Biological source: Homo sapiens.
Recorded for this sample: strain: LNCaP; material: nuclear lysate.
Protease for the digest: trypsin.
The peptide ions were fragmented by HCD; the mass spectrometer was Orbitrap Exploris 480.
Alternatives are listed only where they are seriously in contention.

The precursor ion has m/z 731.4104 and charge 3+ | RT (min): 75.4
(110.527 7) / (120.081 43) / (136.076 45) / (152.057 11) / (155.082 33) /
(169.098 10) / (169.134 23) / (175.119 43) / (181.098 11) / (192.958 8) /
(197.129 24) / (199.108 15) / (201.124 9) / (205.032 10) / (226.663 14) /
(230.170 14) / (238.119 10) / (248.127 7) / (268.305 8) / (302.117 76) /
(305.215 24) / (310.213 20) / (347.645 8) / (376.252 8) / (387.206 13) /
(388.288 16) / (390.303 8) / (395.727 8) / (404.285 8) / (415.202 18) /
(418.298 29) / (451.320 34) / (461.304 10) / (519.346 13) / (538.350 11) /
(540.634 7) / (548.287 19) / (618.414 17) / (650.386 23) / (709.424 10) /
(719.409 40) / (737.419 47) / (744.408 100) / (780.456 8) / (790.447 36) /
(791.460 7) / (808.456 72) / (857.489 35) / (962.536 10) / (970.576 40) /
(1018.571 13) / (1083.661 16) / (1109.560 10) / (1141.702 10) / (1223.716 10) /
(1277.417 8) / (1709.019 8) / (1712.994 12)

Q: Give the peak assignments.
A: y1 +R = 175.119; y4 +IME = 548.287; y6 +PV = 744.408; y7 +L = 857.489; y8 +L = 970.576; y9 +I = 1083.661; b1 +(tmtpro)-I = 418.298; b2 +T = 519.346; b3 +M = 650.386; b4 +S = 737.419; b5 +A = 808.456; b7 +PG = 962.536; b8 +M(ox) = 1109.560; y11-CH4SO = 1223.716; b4-H2O = 719.409; b5-H2O = 790.447; a1 = 390.303; a4 = 709.424; a5 = 780.456; internal PG = 155.082; internal AP = 169.098; internal PV-CO = 169.134; internal PV = 197.129; internal PGM(ox) = 302.117; internal LPV = 310.213; internal PGM(ox)I = 415.202; tag ion = 305.215

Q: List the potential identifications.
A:
- (tmtpro)-ITMSAPGM(ox)ILLPVIMER: 99%

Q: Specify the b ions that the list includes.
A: b1, b2, b3, b4, b5, b7 and b8.

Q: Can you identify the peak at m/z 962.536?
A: m/z 962.536, ion b7, the first 7 residues (ITMSAPG), charge 1+.

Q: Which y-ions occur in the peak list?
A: y1, y4, y6, y7, y8 and y9.

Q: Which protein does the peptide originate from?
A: Sideroflexin-2 (SFXN2, Q96NB2), residues 233 to 249.